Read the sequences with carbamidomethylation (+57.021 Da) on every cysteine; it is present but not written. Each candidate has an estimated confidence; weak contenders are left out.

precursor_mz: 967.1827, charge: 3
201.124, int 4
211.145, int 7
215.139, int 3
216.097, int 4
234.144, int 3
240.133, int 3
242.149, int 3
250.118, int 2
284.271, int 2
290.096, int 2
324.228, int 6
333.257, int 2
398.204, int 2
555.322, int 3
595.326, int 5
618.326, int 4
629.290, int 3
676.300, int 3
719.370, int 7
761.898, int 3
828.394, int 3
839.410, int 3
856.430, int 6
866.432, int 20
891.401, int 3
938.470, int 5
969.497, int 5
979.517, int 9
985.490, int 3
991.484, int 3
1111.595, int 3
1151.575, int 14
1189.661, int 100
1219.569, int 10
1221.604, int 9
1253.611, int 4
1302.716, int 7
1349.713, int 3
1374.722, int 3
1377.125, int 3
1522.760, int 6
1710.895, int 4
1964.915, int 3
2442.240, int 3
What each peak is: 618.326 y(6); 719.370 y(7) +T; 866.432 y(8) +F; 979.517 y(9) +L; 1189.661 y(11) +PL; 595.326 y(11)(2+); 1302.716 y(12) +L; 2442.240 y(23); 201.124 b(2) +IS; 555.322 b(5) +EKP; 969.497 b(9); 1710.895 b(16); 216.097 y(4)-NH3(2+); 211.145 internal LP; 324.228 internal LPL
Top candidate: ISEKPPPGYPGLETMLPLLFTAVSEGR (90%)
Error: +2.1 ppm | Cleavages seen: 10 of 26 | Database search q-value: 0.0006 | From protein: Multifunctional protein CAD (cad, A0A8M3AL15) | Residues: 1702-1728 | Observed mass: 2898.526 Da | Residues the ladder does not order: I1-S2, E3-K4, P6-Y9, P10-M15, P17-L18, A22-R27

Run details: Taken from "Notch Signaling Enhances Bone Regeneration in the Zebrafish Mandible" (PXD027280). Sample from Danio rerio. Recorded for this sample: material: regenerating mandible tissue. Protease for the digest: trypsin. The mass spectrometer was Q Exactive HF. Multiply charged fragments may be listed at their singly charged m/z, since the data were charge-deconvoluted.